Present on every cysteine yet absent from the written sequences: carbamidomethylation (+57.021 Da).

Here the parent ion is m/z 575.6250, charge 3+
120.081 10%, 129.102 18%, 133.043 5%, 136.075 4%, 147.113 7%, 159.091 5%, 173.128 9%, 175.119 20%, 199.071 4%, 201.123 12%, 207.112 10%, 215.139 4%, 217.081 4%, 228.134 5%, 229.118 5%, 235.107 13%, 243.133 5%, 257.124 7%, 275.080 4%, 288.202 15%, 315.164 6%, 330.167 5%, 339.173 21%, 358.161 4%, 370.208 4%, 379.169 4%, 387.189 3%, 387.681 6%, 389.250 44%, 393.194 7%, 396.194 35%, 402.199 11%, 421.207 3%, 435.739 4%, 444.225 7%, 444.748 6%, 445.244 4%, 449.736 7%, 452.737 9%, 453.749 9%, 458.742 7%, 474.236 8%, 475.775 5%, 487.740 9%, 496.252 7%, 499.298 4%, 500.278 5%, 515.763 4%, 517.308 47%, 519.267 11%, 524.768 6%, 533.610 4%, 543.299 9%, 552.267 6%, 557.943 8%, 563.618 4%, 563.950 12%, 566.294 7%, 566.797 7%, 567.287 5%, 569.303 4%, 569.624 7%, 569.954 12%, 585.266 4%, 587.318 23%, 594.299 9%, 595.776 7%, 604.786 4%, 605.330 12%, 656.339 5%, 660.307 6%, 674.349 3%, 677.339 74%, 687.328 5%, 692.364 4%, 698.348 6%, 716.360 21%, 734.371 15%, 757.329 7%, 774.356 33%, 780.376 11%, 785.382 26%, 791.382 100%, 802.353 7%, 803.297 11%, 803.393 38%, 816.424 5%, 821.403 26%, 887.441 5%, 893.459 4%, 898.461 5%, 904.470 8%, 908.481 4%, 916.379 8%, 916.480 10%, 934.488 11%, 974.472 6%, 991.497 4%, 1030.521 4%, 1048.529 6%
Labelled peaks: 175.119 is y1, 288.202 is y2, 389.250 is y3, 517.308 is y4, 677.339 is y5, 339.173 is y5++, 791.382 is y6, 396.194 is y6++, 904.470 is y7, 452.737 is y7++, 991.497 is y8, 496.252 is y8++, 217.081 is b2, 605.330 is b5, 734.371 is b6, 821.403 is b7, 934.488 is b8, 1048.529 is b9, 524.768 is b9++, 604.786 is b10++, 499.298 is y4-H2O, 500.278 is y4-NH3, 660.307 is y5-NH3, 330.167 is y5-H2O++, 774.356 is y6-NH3, 387.189 is y6-H2O++, 387.681 is y6-NH3++, 887.441 is y7-NH3, 444.225 is y7-NH3++, 974.472 is y8-NH3, 487.740 is y8-NH3++, 199.071 is b2-H2O, 474.236 is b4-H2O, 587.318 is b5-H2O, 716.360 is b6-H2O, 803.393 is b7-H2O, 402.199 is b7-H2O++, 916.480 is b8-H2O, 458.742 is b8-H2O++, 1030.521 is b9-H2O, 515.763 is b9-H2O++, 595.776 is b10-H2O++, 569.624 is precursor-H2O+++, 569.954 is precursor-NH3+++, 173.128 is int(SL-CO), 201.123 is int(SL), 215.139 is int(TI), 228.134 is int(LN), 243.133 is int(LE), 275.080 is int(NC), 315.164 is int(SLN), 120.081 is immonium F, 133.043 is immonium C(cam)
Putative IDs:
* ESKFLESLNCQTIR	99%
Mods: only the fixed ones | Elemental formula: C73H121N21O25S | Mass error: -1.8 ppm | Order not shown by the fragments: E1-S2, K3-L5

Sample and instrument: Experimental condition: run type: standard. Fragmentation method: HCD. Origin: chemical peptide synthesis.